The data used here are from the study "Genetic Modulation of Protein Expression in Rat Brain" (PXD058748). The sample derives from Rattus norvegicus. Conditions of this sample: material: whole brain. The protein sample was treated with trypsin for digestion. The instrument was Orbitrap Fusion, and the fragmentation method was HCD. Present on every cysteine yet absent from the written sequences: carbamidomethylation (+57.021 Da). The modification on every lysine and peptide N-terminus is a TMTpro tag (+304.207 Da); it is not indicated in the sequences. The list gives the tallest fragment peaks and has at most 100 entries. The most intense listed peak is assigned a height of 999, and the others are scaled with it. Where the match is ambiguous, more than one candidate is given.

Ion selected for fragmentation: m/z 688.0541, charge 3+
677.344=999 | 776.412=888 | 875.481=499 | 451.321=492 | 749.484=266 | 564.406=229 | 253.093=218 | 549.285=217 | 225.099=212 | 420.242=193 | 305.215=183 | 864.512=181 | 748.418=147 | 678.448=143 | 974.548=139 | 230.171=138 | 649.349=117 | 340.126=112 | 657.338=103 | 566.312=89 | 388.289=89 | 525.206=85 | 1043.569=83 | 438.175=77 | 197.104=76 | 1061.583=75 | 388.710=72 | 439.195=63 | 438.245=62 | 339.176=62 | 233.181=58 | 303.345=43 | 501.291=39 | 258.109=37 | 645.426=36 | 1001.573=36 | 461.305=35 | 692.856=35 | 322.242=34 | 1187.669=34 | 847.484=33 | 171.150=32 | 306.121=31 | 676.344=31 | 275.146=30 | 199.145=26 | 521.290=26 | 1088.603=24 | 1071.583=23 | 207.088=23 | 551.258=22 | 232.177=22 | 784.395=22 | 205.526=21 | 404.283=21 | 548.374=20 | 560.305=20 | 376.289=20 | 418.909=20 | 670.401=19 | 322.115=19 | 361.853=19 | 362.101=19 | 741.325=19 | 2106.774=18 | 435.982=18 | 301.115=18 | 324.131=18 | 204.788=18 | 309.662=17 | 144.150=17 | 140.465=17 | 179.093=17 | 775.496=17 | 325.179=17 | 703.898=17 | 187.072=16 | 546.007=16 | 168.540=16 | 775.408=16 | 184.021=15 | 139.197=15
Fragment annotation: 171.150 -> VV-CO internal | 187.072 -> DA internal | 197.104 -> SH-CO internal | 199.145 -> VV internal | 207.088 -> SH-H2O internal | 225.099 -> SH internal | 253.093 -> HD internal | 258.109 -> EQ internal | 301.115 -> DAN internal | 305.215 -> cleaved tag | 322.115 -> SHD-H2O internal | 324.131 -> HDA internal | 340.126 -> SHD internal | 420.242 -> b1 | 438.175 -> HDAN internal | 439.195 -> VSHD internal | 451.321 -> y1 | 501.291 -> y6^2 | 521.290 -> a2 | 549.285 -> b2 | 564.406 -> y2 | 649.349 -> a3 | 657.338 -> b9^2 | 677.344 -> b3 | 678.448 -> y3 | 692.856 -> b10^2 | 748.418 -> a4 | 749.484 -> y4 | 776.412 -> b4 | 847.484 -> y5-NH3 | 864.512 -> y5 | 875.481 -> b5 | 974.548 -> b6 | 1001.573 -> y6 | 1043.569 -> b7-H2O | 1061.583 -> b7 | 1071.583 -> y7-NH3 | 1088.603 -> y7 | 1187.669 -> y8
Proposed peptide: DEQVVVSHDANLK
ID confidence: confident, 99%
Competing matches: -
Modifications: only the fixed ones
Chemical formula: C77[13C]14H150N20[15N]4O29
Calculated mass: 2061.1352 Da
Precursor error: +2.6 ppm
Share of listed intensity explained: 81%
Bond coverage: 12 of 12
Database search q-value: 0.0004
Measured neutral mass: 2061.140 Da